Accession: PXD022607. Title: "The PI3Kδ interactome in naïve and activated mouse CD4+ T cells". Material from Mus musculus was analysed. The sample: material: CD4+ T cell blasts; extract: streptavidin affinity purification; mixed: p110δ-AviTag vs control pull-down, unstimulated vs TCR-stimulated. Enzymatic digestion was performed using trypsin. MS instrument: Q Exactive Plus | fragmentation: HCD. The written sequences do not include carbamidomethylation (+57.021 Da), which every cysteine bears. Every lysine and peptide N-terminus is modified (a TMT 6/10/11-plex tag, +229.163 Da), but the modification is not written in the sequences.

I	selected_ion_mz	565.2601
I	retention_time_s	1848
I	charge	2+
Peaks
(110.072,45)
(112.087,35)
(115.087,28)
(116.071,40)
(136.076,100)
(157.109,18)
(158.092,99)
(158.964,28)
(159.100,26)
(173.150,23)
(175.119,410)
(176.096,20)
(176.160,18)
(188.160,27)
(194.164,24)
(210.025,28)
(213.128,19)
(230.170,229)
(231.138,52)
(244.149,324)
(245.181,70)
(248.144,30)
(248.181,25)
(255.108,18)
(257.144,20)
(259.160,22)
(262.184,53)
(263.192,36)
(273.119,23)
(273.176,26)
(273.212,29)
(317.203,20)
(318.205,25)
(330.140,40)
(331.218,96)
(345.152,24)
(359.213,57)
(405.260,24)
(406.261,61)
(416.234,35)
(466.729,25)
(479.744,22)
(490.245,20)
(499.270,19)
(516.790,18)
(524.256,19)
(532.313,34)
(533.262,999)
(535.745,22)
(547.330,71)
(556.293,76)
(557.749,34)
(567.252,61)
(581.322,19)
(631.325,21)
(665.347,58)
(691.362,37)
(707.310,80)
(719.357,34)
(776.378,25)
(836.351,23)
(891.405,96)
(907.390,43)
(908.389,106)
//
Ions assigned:
  533.262 parent-CH4SO 2+
  175.119 y1
  230.170 cleaved tag
  136.076 Y immonium
  158.092 y1-NH3
  331.218 a1
  891.405 b7-CH4SO
  707.310 y7-CH4SO
  556.293 b4-CH4SO
  567.252 y5
  359.213 b1
  330.140 y3-NH3
  416.234 b2
  112.087 R-NH3 immonium
  719.357 b5-CH4SO
  776.378 b6-CH4SO
  273.119 y2-NH3
  499.270 b3-CH4SO
  157.109 y1-H2O
Sequence: EGM(ox)GYGDR
Estimated confidence: 98%
Modified residues: oxidation on M3 | Calculated mass: 1128.5073 Da | Intensity explained: 59% | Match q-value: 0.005 | Residues whose order the peaks leave open: G4-D7